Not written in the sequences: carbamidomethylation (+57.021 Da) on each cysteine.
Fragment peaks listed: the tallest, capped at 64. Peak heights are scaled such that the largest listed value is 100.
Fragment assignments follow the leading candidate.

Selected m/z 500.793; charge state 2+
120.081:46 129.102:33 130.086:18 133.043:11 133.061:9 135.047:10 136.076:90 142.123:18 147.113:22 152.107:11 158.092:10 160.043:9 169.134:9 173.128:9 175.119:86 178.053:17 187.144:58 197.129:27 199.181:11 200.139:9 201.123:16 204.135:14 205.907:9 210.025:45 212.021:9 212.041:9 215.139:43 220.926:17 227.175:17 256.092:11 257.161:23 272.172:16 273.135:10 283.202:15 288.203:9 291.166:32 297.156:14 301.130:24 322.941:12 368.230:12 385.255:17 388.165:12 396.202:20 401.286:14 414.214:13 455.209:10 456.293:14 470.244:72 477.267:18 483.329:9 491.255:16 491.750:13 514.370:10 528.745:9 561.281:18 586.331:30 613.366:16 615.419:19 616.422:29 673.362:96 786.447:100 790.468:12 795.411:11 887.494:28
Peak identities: [(175.12, "y1"), (288.20, "y2"), (385.26, "y3"), (586.33, "y5"), (673.36, "y6"), (786.45, "y7"), (887.49, "y8"), (215.14, "b2"), (158.09, "y1-NH3"), (368.23, "y3-NH3"), (197.13, "b2-H2O"), (187.14, "a2")]
Best match: LTLSSNPLR (prob. 99%)
Mods: none | Formula: C43H77N13O14 | Bonds covered: 7 of 8 | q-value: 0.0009 | From protein: NACHT, LRR and PYD domains-containing protein 11 (NLRP11, P59045) | Species: Homo sapiens | Residues whose order the peaks leave open: S5-N6
Probably mixed in: HYLFYDGESVSGK, 3+, precursor 501.24. Ions: y1 147.11, y2 204.14, y3 291.17, b2 301.13, b3 414.21, y5 477.27, b4 561.28

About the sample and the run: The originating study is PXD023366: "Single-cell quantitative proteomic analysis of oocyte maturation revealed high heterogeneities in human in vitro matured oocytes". Sample species: Homo sapiens. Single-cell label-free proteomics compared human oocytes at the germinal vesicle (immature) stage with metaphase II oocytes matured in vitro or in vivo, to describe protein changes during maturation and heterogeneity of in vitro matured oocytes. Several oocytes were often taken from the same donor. Experimental condition: material: oocyte (single cell); time: metaphase II; treatment: in vitro maturation. Protease: trypsin. Setup: Q Exactive HF, HCD.